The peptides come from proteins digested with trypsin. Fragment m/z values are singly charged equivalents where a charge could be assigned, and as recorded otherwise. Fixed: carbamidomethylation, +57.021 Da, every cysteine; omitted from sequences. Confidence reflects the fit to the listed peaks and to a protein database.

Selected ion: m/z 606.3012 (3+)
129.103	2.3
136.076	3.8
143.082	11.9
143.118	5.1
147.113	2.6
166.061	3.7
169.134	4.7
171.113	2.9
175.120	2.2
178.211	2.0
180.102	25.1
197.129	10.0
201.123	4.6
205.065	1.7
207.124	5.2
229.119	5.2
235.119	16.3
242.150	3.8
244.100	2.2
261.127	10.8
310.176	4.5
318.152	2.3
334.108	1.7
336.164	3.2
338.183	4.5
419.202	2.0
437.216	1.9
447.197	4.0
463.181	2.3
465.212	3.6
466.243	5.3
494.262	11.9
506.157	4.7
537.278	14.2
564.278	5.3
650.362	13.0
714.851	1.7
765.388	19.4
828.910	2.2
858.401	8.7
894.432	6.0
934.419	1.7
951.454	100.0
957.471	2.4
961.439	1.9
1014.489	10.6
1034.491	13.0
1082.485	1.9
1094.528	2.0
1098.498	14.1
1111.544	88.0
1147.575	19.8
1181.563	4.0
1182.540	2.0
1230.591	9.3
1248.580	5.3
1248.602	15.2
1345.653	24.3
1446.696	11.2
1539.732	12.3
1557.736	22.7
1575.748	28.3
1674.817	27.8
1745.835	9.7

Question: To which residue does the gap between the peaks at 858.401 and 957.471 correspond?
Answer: Observed difference: 99.070. Matching residue: valine (V). Residue mass: 99.068.

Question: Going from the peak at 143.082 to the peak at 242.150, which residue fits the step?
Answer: The residue mass of valine (V) is 99.068, which matches the gap of 99.068.

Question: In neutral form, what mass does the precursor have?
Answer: 1815.882 Da, obtained as 3 × (m/z − 1.00728).

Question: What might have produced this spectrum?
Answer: AAVETPHPGVSYNPSYK
Probability correct: 99%

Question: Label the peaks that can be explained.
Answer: 129.103 y1-H2O | 136.076 imm. Y | 143.082 b2 | 143.118 internal AV-CO | 147.113 y1 | 171.113 internal AV | 201.123 internal VE-CO | 207.124 internal PH-CO | 229.119 internal VE | 235.119 internal PH | 242.150 b3 | 310.176 y2 | 336.164 internal TPH | 465.212 internal ETPH | 494.262 y4 | 714.851 y13-H2O++ | 828.910 y15-H2O++ | 858.401 y7 | 957.471 y8 | 1014.489 y9 | 1094.528 y10-NH3 | 1111.544 y10 | 1230.591 y11-H2O | 1248.602 y11 | 1345.653 y12 | 1446.696 y13 | 1557.736 y14-H2O | 1575.748 y14 | 1674.817 y15 | 1745.835 y16